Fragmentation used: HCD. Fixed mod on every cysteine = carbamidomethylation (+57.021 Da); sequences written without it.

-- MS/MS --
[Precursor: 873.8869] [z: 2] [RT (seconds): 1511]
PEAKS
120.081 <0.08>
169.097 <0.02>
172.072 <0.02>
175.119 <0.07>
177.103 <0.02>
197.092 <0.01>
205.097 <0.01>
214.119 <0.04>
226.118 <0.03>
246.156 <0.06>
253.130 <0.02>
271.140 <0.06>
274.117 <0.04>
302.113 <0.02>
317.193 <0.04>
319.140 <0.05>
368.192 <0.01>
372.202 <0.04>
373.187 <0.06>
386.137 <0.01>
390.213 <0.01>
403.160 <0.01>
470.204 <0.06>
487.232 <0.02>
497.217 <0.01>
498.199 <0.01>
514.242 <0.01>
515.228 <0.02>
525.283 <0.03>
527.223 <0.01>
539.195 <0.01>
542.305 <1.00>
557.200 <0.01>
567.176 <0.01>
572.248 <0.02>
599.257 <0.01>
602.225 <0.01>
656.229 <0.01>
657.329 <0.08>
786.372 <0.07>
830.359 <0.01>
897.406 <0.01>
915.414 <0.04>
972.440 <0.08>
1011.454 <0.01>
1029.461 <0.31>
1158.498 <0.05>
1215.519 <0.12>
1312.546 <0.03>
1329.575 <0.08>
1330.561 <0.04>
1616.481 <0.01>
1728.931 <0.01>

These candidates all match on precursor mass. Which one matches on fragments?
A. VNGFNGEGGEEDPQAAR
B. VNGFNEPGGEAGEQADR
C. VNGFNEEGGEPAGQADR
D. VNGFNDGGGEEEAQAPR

VNGFNGEGGEEDPQAAR, labeled A. The number of matched b and y ions is 15 for A, 5 for B, 5 for C and 6 for D.

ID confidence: 0.99
Interpreted peaks: 542.305 (y5), 1029.461 (y10), 1215.519 (y12), 972.440 (y9), 657.329 (y6), 1329.575 (y13), 120.081 (immonium F), 175.119 (y1), 786.372 (y7), 246.156 (y2), 271.140 (b3), 319.140 (internal NGF), 1158.498 (y11), 214.119 (b2), 915.414 (y8), 317.193 (y3), 525.283 (y5-NH3), 226.118 (internal PQ), 1312.546 (y13-NH3), 253.130 (b3-H2O), 177.103 (internal GF-CO), 572.248 (b6-NH3), 172.072 (internal NG), 515.228 (y10^2), 897.406 (y8-H2O), 205.097 (internal GF), 1011.454 (y10-H2O), 368.192 (internal PQAA), 514.242 (b5-H2O), 599.257 (y12-H2O^2), 197.092 (b2-NH3)